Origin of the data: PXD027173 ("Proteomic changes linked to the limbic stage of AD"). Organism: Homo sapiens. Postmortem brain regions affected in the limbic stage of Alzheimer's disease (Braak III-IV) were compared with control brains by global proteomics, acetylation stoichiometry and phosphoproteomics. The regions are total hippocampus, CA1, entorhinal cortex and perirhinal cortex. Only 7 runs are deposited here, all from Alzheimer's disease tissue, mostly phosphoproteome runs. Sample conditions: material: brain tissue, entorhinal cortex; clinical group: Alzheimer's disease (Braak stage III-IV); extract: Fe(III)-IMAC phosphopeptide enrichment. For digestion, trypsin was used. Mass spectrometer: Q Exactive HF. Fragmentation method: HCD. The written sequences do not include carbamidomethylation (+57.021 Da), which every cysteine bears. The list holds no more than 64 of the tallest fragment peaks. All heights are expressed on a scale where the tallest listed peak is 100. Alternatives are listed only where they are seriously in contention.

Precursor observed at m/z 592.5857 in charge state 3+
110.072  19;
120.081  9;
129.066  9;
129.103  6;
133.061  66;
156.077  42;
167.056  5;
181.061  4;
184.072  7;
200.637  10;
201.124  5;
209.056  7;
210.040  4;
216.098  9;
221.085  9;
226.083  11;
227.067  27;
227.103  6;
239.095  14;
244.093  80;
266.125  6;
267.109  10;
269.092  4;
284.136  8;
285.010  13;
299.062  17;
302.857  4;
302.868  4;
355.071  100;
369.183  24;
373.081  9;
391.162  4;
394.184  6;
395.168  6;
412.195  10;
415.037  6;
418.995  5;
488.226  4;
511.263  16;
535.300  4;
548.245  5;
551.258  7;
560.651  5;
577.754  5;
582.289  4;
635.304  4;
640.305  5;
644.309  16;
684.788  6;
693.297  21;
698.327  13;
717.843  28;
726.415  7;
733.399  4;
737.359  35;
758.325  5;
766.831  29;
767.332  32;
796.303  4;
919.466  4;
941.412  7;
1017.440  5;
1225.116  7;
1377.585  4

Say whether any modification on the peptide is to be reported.
Yes. Modification list: phosphorylation on S8.

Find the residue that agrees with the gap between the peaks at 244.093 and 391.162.
Subtraction gives 147.069, which matches the residue mass of phenylalanine (F) (147.068).

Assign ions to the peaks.
* 110.072 = imm H
* 120.081 = imm F
* 156.077 = y1
* 216.098 = a2
* 226.083 = b2-H2O
* 227.067 = b2-NH3
* 227.103 = internal-PE
* 244.093 = b2
* 266.125 = y2-H2O
* 267.109 = y2-NH3
* 284.136 = y2
* 369.183 = y6++
* 391.162 = b3
* 394.184 = y3-H2O
* 395.168 = y3-NH3
* 412.195 = y3
* 511.263 = y4
* 577.754 = y9++
* 582.289 = internal-PEVQQ
* 640.305 = y5
* 644.309 = y12-H3PO4++
* 684.788 = y12-NH3++
* 693.297 = y12++
* 717.843 = y13-H3PO4++
* 737.359 = y6
* 758.325 = y13-NH3++
* 766.831 = y13++
* 767.332 = y13++ isotope
* 919.466 = y8-H3PO4
* 941.412 = b9-H3PO4
* 1017.440 = y8

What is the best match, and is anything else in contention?
DQFGSSHS(ph)LPEVQQH
Posterior probability: 98%

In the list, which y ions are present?
y1, y2, y3, y4, y5, y6, y8, y9, y12 and y13.